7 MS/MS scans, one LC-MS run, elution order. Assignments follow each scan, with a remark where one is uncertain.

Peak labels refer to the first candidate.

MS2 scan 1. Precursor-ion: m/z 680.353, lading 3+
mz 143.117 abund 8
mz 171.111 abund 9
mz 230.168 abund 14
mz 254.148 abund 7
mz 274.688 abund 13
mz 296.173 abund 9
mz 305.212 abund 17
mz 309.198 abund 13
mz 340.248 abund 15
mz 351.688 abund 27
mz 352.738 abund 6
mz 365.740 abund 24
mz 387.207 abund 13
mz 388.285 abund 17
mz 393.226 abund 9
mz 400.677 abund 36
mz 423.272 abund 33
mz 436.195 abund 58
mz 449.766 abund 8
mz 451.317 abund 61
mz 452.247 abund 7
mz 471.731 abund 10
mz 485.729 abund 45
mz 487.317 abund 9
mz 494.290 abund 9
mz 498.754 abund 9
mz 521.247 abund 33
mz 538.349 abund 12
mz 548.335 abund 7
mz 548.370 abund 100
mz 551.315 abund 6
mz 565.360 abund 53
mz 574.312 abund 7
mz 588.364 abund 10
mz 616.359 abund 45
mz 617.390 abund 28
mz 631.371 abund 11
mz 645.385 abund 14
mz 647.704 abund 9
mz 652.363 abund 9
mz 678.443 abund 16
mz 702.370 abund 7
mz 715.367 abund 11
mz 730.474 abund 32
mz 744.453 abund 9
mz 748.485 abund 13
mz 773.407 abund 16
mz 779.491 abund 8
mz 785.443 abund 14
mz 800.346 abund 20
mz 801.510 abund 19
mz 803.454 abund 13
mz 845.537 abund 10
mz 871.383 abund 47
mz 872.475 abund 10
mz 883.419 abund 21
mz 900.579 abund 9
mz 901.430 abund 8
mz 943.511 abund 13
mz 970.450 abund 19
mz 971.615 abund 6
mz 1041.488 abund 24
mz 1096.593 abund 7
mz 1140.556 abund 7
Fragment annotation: 451.32 [y1+ +K(+304.21)]; 548.37 [y2+ +P]; 274.69 [y2++]; 715.37 [y3+ +S(+79.97)]; 800.35 [b4+]; 871.38 [b5+ +A]; 970.45 [b6+ +V]; 1041.49 [b7+ +A]; 1140.56 [b8+ +V]; 617.39 [y3-H3PO4+]; 309.20 [y3-H3PO4++]; 730.47 [y4-H3PO4+]; 365.74 [y4-H3PO4++]; 801.51 [y5-H3PO4+]; 900.58 [y6-H3PO4+]; 971.62 [y7-H3PO4+]; 574.31 [b3-H3PO4+]; 702.37 [b4-H3PO4+]; 773.41 [b5-H3PO4+]; 872.48 [b6-H3PO4+]; 943.51 [b7-H3PO4+]; 143.12 [AV-CO internal]; 171.11 [AV internal]; 305.21 [whole tag]
Top candidate: (+304.21)-ES(+79.97)AQAVAVALS(+79.97)PK(+304.21), probability 90%

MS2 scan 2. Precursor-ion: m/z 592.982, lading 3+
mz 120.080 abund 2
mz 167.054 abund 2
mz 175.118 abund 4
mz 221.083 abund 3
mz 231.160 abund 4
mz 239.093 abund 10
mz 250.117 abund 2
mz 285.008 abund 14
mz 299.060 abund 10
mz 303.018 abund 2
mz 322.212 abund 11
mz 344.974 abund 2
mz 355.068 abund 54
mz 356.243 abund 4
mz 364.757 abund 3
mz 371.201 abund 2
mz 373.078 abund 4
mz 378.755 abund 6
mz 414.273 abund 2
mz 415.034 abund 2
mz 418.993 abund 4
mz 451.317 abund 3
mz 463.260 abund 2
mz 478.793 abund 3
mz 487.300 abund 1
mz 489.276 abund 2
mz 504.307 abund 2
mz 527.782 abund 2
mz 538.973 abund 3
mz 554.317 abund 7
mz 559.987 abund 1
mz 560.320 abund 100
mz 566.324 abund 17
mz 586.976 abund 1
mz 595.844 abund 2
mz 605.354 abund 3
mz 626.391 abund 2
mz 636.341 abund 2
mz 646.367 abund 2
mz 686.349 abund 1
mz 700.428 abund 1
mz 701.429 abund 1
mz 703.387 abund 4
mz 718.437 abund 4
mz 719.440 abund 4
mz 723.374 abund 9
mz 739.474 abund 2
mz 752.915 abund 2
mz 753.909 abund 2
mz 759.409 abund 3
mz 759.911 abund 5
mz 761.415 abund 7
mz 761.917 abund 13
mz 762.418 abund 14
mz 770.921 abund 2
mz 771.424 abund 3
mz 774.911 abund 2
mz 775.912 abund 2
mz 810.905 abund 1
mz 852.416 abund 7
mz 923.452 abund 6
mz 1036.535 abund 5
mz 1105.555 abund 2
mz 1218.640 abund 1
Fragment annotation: 175.12 [y1+ +R]; 489.28 [y4+ +TNV]; 636.34 [y5+ +F]; 723.37 [y6+ +S]; 852.42 [y7+ +E]; 923.45 [y8+ +A]; 1036.54 [y9+ +L]; 231.16 [b1++ +(+304.21)-R]; 371.20 [b3++ +LS(+79.97)]; 463.26 [b5++ +LA]; 527.78 [b6++ +E]; 1105.56 [y10-H3PO4+]; 1218.64 [y11-H3PO4+]; 322.21 [b3-H3PO4++]; 378.76 [b4-H3PO4++]; 414.27 [b5-H3PO4++]; 478.79 [b6-H3PO4++]; 595.84 [b8-H3PO4++]; 646.37 [b9-H3PO4++]; 686.35 [b9-H2O++]; 703.39 [b10-H3PO4++]; 752.92 [b11-H3PO4++]; 560.32 [p-H3PO4+++]; 586.98 [p-H2O+++]; 120.08 [F immonium]
Top candidate: (+304.21)-RLS(+79.97)LAESFTNVR, probability 99%

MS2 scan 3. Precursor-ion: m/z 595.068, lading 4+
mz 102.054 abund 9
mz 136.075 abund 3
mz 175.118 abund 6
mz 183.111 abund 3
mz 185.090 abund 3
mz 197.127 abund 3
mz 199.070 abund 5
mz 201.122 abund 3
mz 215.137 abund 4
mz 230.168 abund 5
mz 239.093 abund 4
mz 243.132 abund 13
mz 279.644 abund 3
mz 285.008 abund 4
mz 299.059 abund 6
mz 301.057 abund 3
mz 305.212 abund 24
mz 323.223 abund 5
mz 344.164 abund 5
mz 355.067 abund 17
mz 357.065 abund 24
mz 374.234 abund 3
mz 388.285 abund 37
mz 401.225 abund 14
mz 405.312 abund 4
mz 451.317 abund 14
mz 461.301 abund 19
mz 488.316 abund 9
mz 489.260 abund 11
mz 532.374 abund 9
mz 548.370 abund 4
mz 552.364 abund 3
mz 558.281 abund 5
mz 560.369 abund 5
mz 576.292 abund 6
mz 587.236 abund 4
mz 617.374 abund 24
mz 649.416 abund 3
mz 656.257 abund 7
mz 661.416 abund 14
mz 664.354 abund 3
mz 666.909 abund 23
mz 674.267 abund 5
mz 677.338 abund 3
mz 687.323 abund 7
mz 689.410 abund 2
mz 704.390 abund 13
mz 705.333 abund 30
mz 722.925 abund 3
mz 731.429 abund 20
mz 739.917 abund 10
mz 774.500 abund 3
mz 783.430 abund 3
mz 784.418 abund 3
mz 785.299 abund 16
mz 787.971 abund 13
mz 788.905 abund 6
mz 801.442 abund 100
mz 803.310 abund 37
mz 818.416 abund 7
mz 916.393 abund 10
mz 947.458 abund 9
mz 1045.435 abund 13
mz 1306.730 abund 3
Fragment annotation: 175.12 [y1+ +R]; 488.32 [y4+ +SLL]; 704.39 [y6+ +SE]; 801.44 [y7+ +P]; 401.23 [y7++]; 617.37 [y8++ +K(+304.21)]; 666.91 [y9++ +V]; 731.43 [y10++ +E]; 787.97 [y11++ +L]; 587.24 [b2+ +(+304.21)-S(+79.97)D]; 674.27 [b3+ +S]; 803.31 [b4+ +E]; 916.39 [b5+ +L]; 1045.44 [b6+ +E]; 788.91 [b8++ +VK(+304.21)]; 783.43 [y7-H2O+]; 784.42 [y7-NH3+]; 489.26 [b2-H3PO4+]; 576.29 [b3-H3PO4+]; 656.26 [b3-H2O+]; 705.33 [b4-H3PO4+]; 785.30 [b4-H2O+]; 818.42 [b5-H3PO4+]; 947.46 [b6-H3PO4+]; 739.92 [b8-H3PO4++]; 183.11 [SL-H2O internal]; 185.09 [PS internal]; 201.12 [SL internal]; 215.14 [EL-CO internal]; 243.13 [EL internal]; 532.37 [VK(+304.21) internal]; 661.42 [EVK(+304.21) internal]; 774.50 [LEVK(+304.21) internal]; 102.05 [E immonium]; 305.21 [whole tag]
Top candidate: (+304.21)-S(+79.97)DSELEVK(+304.21)PSESLLR, probability 99%

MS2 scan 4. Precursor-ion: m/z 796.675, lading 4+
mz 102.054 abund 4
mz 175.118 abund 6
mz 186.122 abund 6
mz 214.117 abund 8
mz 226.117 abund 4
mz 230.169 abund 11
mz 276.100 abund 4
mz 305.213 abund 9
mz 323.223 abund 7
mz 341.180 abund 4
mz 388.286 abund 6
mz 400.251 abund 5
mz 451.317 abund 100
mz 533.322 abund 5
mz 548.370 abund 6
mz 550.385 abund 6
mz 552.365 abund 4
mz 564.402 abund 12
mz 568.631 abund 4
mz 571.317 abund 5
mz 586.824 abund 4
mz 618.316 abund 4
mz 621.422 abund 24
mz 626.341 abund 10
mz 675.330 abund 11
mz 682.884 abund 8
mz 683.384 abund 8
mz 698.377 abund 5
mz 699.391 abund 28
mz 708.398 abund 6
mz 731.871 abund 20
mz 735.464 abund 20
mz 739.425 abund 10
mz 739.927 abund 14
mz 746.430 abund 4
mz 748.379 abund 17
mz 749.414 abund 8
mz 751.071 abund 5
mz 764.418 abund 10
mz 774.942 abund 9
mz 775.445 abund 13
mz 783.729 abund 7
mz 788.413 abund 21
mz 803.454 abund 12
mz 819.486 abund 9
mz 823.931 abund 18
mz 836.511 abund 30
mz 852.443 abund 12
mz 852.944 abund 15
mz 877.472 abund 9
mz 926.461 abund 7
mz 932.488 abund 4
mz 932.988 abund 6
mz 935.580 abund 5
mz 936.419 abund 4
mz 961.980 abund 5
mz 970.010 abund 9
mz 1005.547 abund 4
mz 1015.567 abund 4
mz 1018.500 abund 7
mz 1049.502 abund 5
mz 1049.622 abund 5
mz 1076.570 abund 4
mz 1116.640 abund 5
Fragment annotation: 451.32 [y1+ +K(+304.21)]; 564.40 [y2+ +I]; 621.42 [y3+ +G]; 735.46 [y4+ +N]; 836.51 [y5+ +T]; 935.58 [y6+ +V]; 1049.62 [y7+ +N]; 1005.55 [b3+ +(+304.21)-TK(+304.21)S(+79.97)]; 675.33 [b6++ +NDD]; 731.87 [b7++ +L]; 788.41 [b8++ +L]; 823.93 [b9++ +A]; 852.44 [b10++ +G]; 1018.50 [b14++]; 819.49 [y5-NH3+]; 626.34 [b6-H3PO4++]; 682.88 [b7-H3PO4++]; 739.43 [b8-H3PO4++]; 774.94 [b9-H3PO4++]; 803.45 [b10-H3PO4++]; 186.12 [VN-CO internal]; 214.12 [VN internal]; 276.10 [AGM(+15.99) internal]; 305.21 [whole tag]; 683.38 [b7-H3PO4++ isotope]; 739.93 [b8-H3PO4++ isotope]; 775.45 [b9-H3PO4++ isotope]; 852.94 [b10++ isotope]
Top candidate: (+304.21)-TK(+304.21)S(+79.97)NDDLLAGM(+15.99)AGGVNVTNGIK(+304.21), probability 60%; or (+304.21)-T(+79.97)K(+304.21)SNDDLLAGM(+15.99)AGGVNVTNGIK(+304.21), probability 30%

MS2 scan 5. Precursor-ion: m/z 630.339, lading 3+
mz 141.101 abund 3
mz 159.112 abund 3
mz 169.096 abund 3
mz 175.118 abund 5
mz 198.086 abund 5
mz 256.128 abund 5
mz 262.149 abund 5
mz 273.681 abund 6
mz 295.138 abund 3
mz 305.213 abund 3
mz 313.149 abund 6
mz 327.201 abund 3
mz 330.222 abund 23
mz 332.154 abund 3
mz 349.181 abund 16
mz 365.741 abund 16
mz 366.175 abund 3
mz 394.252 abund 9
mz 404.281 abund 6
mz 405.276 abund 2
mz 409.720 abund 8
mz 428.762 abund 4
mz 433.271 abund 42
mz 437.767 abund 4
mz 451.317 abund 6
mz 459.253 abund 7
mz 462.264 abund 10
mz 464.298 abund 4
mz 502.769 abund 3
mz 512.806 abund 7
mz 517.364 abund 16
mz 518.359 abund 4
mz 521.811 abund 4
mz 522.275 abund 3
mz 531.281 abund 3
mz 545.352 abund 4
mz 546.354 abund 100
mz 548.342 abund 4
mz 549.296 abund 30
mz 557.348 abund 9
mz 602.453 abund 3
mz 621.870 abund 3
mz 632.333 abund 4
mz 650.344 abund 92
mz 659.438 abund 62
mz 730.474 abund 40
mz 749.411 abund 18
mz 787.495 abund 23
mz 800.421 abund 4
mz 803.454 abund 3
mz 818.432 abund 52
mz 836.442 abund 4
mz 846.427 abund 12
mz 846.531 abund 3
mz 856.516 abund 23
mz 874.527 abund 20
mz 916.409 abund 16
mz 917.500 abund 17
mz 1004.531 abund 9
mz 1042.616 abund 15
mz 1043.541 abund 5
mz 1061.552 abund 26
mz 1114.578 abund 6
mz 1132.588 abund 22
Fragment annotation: 175.12 [y1+ +R]; 262.15 [y2+ +S]; 349.18 [y3+ +S]; 462.26 [y4+ +L]; 549.30 [y5+ +S]; 650.34 [y6+ +T]; 749.41 [y7+ +V]; 916.41 [y8+ +S(+79.97)]; 433.27 [b1+ +(+304.21)-Q]; 546.35 [b2+ +L]; 659.44 [b3+ +L]; 730.47 [b4+ +A]; 787.50 [b5+ +G]; 874.53 [b6+ +S]; 332.15 [y3-NH3+]; 531.28 [y5-H2O+]; 632.33 [y6-H2O+]; 818.43 [y8-H3PO4+]; 409.72 [y8-H3PO4++]; 917.50 [y9-H3PO4+]; 459.25 [y9-H3PO4++]; 1004.53 [y10-H3PO4+]; 502.77 [y10-H3PO4++]; 1061.55 [y11-H3PO4+]; 1132.59 [y12-H3PO4+]; 856.52 [b6-H2O+]; 1042.62 [b8-H3PO4+]; 405.28 [a1+]; 518.36 [a2+]; 846.53 [a6+]; 305.21 [whole tag]
Top candidate: (+304.21)-QLLAGSVS(+79.97)VTSLSSR, probability 99%

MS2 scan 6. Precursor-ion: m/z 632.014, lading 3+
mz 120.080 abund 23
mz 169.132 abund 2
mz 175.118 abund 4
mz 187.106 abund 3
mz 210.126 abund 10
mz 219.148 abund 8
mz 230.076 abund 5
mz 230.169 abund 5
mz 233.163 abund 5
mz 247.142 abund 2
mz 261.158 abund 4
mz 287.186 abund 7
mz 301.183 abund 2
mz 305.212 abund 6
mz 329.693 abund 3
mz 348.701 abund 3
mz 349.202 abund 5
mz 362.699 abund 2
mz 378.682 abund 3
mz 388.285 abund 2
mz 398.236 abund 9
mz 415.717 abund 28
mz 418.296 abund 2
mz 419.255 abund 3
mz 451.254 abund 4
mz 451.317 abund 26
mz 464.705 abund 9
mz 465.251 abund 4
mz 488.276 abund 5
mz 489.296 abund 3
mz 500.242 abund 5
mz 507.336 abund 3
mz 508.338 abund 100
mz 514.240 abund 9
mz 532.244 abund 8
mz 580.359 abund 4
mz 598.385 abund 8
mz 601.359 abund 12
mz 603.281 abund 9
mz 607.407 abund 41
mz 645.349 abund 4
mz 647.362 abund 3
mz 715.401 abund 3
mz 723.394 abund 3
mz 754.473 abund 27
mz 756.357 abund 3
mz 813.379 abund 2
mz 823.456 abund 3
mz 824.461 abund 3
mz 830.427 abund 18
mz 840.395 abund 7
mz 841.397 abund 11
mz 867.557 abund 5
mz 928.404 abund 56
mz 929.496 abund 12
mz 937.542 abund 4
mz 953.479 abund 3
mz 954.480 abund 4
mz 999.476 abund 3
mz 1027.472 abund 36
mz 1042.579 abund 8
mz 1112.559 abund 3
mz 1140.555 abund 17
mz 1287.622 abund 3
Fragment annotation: 451.32 [y1+ +K(+304.21)]; 508.34 [y2+ +G]; 607.41 [y3+ +V]; 754.47 [y4+ +F]; 867.56 [y5+ +L]; 419.26 [b1+ +(+304.21)-N]; 756.36 [b4+ +S(+79.97)LG]; 813.38 [b5+ +G]; 928.40 [b6+ +D]; 1027.47 [b7+ +V]; 1140.56 [b8+ +L]; 1287.62 [b9+ +F]; 488.28 [b2-H3PO4+]; 601.36 [b3-H3PO4+]; 715.40 [b5-H3PO4+]; 830.43 [b6-H3PO4+]; 929.50 [b7-H3PO4+]; 1042.58 [b8-H3PO4+]; 999.48 [a7+]; 1112.56 [a8+]; 219.15 [FV-CO internal]; 230.08 [GGD internal]; 233.16 [LF-CO internal]; 247.14 [FV internal]; 261.16 [LF internal]; 120.08 [F immonium]; 305.21 [whole tag]
Top candidate: (+304.21)-NS(+79.97)LGGDVLFVGK(+304.21), probability 98%

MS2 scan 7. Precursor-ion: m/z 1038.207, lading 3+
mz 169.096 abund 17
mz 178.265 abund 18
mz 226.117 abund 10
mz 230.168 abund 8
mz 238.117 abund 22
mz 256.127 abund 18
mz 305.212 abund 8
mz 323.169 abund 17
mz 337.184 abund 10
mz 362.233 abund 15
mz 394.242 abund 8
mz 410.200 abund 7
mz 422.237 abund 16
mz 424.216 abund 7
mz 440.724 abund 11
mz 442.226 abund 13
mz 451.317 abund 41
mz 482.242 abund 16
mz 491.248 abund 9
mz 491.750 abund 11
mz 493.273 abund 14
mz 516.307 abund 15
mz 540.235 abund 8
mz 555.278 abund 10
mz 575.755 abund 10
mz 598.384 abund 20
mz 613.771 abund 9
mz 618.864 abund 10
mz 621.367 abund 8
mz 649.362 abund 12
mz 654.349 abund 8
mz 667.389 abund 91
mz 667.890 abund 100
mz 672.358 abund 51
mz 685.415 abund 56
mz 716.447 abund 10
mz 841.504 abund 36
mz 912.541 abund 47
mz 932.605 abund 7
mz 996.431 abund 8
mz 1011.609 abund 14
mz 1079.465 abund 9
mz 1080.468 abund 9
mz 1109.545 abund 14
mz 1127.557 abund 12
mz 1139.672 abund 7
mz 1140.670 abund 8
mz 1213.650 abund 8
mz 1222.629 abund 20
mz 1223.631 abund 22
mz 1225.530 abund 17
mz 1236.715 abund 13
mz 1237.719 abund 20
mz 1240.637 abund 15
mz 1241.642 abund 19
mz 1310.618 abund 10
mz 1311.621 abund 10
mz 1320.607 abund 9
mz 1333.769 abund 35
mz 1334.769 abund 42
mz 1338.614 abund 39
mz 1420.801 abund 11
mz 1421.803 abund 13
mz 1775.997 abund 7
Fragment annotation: 451.32 [y1+ +K(+304.21)]; 598.38 [y2+ +F]; 685.42 [y3+ +S]; 841.50 [y5+ +GV]; 912.54 [y6+ +A]; 1011.61 [y7+ +V]; 1139.67 [y8+ +Q]; 1236.72 [y9+ +P]; 618.86 [y9++]; 1333.77 [y10+ +P]; 667.39 [y10++]; 1420.80 [y11+ +S]; 362.23 [b1+ +(+304.21)-G]; 516.31 [b3+ +PG]; 996.43 [b7+]; 1225.53 [b10+ +TAG]; 1338.61 [b11+ +I]; 672.36 [b5-H3PO4+]; 1079.47 [b8-H2O+]; 1127.56 [b10-H3PO4+]; 1240.64 [b11-H3PO4+]; 1320.61 [b11-H2O+]; 1310.62 [a11+]; 169.10 [PA internal]; 226.12 [PQ internal]; 238.12 [PAS-H2O internal]; 256.13 [PAS internal]; 323.17 [PPQ internal]; 410.20 [SPPQ internal]; 422.24 [PPQV internal]; 442.23 [PASVS internal]; 493.27 [PPQVA internal]; 305.21 [whole tag]; 667.89 [y10++ isotope]; 1080.47 [b8-H2O+ isotope]; 1140.67 [y8+ isotope]; 1237.72 [y9+ isotope]; 1241.64 [b11-H3PO4+ isotope]; 1311.62 [a11+ isotope]; 1334.77 [y10+ isotope]; 1421.80 [y11+ isotope]
Top candidate: (+304.21)-GPGSS(+79.97)PETAGIPASVSPPQVAGVSFK(+304.21), probability 75%; or (+304.21)-GPGS(+79.97)SPETAGIPASVSPPQVAGVSFK(+304.21), probability 20%

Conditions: Recorded for this sample: fraction: 5. Protein digestion was performed with trypsin. Fragmentation used: HCD.